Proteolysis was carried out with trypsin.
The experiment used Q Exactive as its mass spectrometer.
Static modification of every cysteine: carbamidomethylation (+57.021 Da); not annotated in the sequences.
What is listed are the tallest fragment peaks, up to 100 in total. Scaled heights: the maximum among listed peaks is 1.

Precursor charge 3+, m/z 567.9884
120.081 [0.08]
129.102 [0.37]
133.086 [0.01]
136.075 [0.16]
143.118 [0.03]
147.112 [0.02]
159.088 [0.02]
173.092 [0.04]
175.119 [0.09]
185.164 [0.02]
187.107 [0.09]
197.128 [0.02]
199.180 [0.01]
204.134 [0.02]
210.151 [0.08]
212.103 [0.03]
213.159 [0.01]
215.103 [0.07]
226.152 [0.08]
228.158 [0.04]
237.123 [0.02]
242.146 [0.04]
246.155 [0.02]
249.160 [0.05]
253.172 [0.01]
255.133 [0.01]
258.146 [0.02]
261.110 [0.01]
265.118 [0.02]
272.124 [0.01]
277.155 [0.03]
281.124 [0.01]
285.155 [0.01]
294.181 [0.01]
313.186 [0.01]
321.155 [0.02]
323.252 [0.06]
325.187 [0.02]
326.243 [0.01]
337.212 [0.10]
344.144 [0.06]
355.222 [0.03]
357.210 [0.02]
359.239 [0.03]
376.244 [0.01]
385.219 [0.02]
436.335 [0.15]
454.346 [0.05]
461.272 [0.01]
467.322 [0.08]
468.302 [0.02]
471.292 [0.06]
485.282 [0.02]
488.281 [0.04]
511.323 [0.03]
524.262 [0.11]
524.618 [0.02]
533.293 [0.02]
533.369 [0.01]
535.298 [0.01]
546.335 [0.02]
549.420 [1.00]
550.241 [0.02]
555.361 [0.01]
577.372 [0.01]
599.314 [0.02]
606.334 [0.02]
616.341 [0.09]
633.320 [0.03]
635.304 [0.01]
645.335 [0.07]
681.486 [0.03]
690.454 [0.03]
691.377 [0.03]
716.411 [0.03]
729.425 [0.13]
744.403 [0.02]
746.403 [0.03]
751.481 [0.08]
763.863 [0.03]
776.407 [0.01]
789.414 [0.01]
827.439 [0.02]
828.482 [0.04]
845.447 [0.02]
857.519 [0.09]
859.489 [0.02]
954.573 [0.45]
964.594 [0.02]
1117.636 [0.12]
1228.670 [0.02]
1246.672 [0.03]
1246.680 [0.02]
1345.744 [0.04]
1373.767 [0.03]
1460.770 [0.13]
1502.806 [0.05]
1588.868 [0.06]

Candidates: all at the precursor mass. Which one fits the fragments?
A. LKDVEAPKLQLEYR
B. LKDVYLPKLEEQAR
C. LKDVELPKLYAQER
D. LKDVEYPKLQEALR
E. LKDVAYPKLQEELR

Option D. Matching b and y ions: 7 for A, 7 for B, 7 for C, 14 for D and 6 for E.

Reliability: 99%
Ions assigned: 175.119 = y1; 359.239 = y3; 488.281 = y4; 616.341 = y5; 729.425 = y6; 857.519 = y7; 954.573 = y8; 1117.636 = y9; 1246.680 = y10; 1345.744 = y11; 1460.770 = y12; 1588.868 = y13; 357.210 = b3; 845.447 = b7; 599.314 = y5-NH3; 1228.670 = y10-H2O; 535.298 = b9-NH3(2+); 344.144 = int DVE; 136.075 = imm Y
Probable second peptide in the scan: RVEPYVTYGYPNLK, 3+, precursor 566.97. Ions: 147.112 = y1; 385.219 = b3; 471.292 = y4; 645.335 = b5; 691.377 = y6; 744.403 = b6